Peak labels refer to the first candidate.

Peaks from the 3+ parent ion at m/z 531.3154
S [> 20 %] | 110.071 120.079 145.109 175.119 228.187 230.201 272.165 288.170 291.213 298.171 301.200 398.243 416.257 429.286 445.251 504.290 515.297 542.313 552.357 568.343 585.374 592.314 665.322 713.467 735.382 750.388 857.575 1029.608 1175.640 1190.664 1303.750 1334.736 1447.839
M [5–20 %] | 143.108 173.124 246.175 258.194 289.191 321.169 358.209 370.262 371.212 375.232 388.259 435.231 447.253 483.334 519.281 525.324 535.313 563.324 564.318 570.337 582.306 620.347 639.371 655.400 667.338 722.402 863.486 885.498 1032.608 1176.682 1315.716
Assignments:
120.08 F immonium
145.11 whole tag
175.12 y1
230.20 a1
258.19 b1
358.21 y3-NH3
375.23 y3
416.26 b3
429.29 y6²⁺
445.25 internal-GDK[iTRAQ4plex]
504.29 b7²⁺
525.32 prec-H2O³⁺
563.32 b4
568.34 y5-NH3
585.37 y5
620.35 b5
639.37 y10²⁺
735.38 b6
857.58 y6
1029.61 y8
1176.68 y9
1334.74 y11
Putative IDs:
- [iTRAQ4plex]-IGTFGDK[iTRAQ4plex]PLSLR [99%]
Modified residues: an iTRAQ 4-plex tag on the N-terminus and an iTRAQ 4-plex tag on K7
Elemental formula: C67[13C]6H122N18[15N]2O19
Monoisotopic mass: 1590.9337 Da
Share of listed intensity explained: 45%
Protein: DUF3568 family protein (DN052_14495, A0A2W1KCN4)
Precursor neutral mass: 1590.924 Da

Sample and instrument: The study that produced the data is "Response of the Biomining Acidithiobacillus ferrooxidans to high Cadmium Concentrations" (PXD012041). organism=Acidithiobacillus ferrooxidans ATCC 53993. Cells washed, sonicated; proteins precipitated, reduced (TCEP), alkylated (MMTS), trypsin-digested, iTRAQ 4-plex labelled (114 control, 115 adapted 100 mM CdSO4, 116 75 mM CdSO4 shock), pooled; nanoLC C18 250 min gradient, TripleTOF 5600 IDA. Experimental condition: strain: ATCC 53993; material: cells; itraq mix: control (114), adapted to 100 mM CdSO4 (115), 60 min shock in 75 mM CdSO4 (116). The proteins underwent trypsin digestion. Spectra from TripleTOF 5600.